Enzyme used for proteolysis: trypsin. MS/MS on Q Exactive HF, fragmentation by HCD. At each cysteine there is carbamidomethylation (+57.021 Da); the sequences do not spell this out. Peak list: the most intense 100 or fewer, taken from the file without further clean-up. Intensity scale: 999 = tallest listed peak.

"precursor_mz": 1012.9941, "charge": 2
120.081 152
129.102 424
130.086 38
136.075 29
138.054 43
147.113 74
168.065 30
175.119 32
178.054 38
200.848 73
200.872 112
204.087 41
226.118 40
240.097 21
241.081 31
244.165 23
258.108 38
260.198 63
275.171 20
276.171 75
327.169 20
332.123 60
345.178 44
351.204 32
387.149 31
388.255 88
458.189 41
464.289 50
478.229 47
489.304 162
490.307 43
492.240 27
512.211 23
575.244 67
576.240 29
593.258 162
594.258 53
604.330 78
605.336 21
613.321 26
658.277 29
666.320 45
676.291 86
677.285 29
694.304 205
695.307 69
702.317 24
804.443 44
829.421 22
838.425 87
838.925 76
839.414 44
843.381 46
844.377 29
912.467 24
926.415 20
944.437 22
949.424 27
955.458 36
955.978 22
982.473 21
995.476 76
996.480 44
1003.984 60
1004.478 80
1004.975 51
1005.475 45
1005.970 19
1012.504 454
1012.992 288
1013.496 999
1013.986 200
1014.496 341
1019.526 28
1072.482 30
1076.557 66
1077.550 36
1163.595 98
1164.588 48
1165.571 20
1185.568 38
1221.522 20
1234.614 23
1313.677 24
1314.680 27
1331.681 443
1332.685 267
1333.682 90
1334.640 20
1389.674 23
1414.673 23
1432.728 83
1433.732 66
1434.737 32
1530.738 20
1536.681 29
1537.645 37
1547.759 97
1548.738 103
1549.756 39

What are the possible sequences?
DSFKDTPASGSQSIDTGAIK
Probability: 99%
Other contenders: n/a

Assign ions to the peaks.
120.08 imm(F); 129.10 y1-H2O; 130.09 y1-NH3; 147.11 y1; 260.20 y2; 276.17 int FK; 327.17 int KDT-H2O; 332.12 b3-H2O; 345.18 int KDT; 388.26 y4; 478.23 b4; 489.30 y5; 490.31 y5 isotope; 575.24 b5-H2O; 593.26 b5; 594.26 b5 isotope; 604.33 y6; 605.34 y6 isotope; 676.29 b6-H2O; 677.29 b6-NH3; 694.30 b6; 695.31 b6 isotope; 702.32 b14-H2O 2+; 804.44 y8; 829.42 y17-H2O 2+; 838.43 y17 2+; 838.93 y17 2+ isotope; 949.42 b9; 1003.98 p-H2O 2+; 1004.48 p-H2O 2+ isotope; 1004.98 p-H2O 2+ 2nd isotope; 1005.48 p-H2O 2+ 3rd isotope; 1012.99 p 2+; 1019.53 y10; 1076.56 y11; 1163.60 y12; 1221.52 b12; 1234.61 y13; 1313.68 y14-H2O; 1314.68 y14-H2O isotope; 1331.68 y14; 1332.69 y14 isotope; 1333.68 y14 2nd isotope; 1432.73 y15; 1433.73 y15 isotope; 1434.74 y15 2nd isotope; 1530.74 y16-NH3; 1536.68 b15; 1547.76 y16